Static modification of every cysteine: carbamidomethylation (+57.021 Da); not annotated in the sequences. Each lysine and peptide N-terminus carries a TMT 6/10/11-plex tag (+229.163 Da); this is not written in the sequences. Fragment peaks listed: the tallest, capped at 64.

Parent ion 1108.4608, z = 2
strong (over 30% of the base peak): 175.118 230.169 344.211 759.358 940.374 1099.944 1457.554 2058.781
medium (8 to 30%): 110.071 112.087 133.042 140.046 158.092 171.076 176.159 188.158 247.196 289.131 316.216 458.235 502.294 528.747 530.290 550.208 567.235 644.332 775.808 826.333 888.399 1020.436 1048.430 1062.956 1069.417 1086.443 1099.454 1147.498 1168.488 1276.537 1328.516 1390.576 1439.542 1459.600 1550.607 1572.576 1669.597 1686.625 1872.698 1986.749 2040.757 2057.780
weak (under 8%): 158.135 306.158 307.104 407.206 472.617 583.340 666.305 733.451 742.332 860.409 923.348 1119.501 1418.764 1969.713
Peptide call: NWNDECVENCVCTMR
Match probability: 99%
Other possibilities: -
Mods: only the fixed ones
Formula: C85[13C]4H139N26[15N]O31S4
Share of listed intensity explained: 75%
Stretches of unproven order: none
Marked peaks: imm. R-NH3 at 112.09, imm. C(cam) at 133.04, y1-NH3 at 158.09, y1 at 175.12, intact tag at 230.17, y2-NH3 at 289.13, y2 at 306.16, a1 at 316.22, b1 at 344.21, y3 at 407.21, a2 at 502.29, b2 at 530.29, y4-NH3 at 550.21, y4 at 567.24, b3 at 644.33, y5 at 666.31, b4-NH3 at 742.33, b4 at 759.36, y6 at 826.33, a5 at 860.41, b5 at 888.40, y7-NH3 at 923.35, y7 at 940.37, a6 at 1020.44, b6 at 1048.43, y8 at 1069.42, precursor-H2O++ at 1099.45, precursor-NH3++ at 1099.94, a7 at 1119.50, b7 at 1147.50, y9 at 1168.49, b8 at 1276.54, y10 at 1328.52, b9 at 1390.58, y11-H2O at 1439.54, y11 at 1457.55, b10 at 1550.61, y12 at 1572.58, y13-NH3 at 1669.60, y13 at 1686.63, y14 at 1872.70

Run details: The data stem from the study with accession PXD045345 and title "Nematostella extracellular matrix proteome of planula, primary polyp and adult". Sample: Nematostella vectensis. Conditions of this sample: material: decellularized mesoglea (extracellular matrix). Enzyme: trypsin. The instrument in this experiment was Q Exactive.